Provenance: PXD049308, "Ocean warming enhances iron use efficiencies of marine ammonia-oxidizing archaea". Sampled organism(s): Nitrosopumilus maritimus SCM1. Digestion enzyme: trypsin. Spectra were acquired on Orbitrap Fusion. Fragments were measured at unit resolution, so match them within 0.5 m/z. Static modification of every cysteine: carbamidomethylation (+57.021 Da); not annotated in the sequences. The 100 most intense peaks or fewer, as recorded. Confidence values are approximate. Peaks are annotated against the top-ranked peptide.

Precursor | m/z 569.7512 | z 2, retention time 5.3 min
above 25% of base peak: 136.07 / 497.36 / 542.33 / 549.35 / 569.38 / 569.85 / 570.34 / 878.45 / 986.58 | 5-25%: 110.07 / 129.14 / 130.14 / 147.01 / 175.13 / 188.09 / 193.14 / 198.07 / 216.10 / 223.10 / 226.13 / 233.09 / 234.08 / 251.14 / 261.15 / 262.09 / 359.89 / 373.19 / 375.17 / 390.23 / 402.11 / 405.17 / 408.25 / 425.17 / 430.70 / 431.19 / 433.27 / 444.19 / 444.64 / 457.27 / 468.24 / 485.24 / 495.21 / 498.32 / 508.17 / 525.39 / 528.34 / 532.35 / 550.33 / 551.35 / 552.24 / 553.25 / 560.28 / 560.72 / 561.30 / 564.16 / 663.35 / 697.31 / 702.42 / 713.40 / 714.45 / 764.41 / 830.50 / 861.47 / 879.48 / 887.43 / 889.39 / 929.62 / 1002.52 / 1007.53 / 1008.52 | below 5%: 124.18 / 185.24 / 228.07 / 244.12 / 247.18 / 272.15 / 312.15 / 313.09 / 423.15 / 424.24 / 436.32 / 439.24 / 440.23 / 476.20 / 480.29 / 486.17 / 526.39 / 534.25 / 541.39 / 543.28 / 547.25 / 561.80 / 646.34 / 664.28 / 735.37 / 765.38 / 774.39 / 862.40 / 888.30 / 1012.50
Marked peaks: y1 +R (175.13), y4 +PNY (549.35), y5 +N (663.35), y6 +T (764.41), y7 +N (878.45), y8 +E (1007.53), b2 +ME (261.15), b3 +N (375.17), b4 +T (476.20), y5-NH3 (646.34), y7-NH3 (861.47), a2 (233.09), p-H2O++ (560.72), Y immonium (136.07), y4 isotope (550.33), y5 isotope (664.28), y6 isotope (765.38), y7-NH3 isotope (862.40), y7 isotope (879.48), y8 isotope (1008.52)
Shortlist: {"MENTNPNYR": "confident"}
Elemental formula: C46H71N15O17S; Backbone bonds with an ion: 6 of 8; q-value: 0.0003; Organism: Nitrosopumilus maritimus; Precursor neutral mass: 1137.488 Da; Order taken from the database: P6-Y8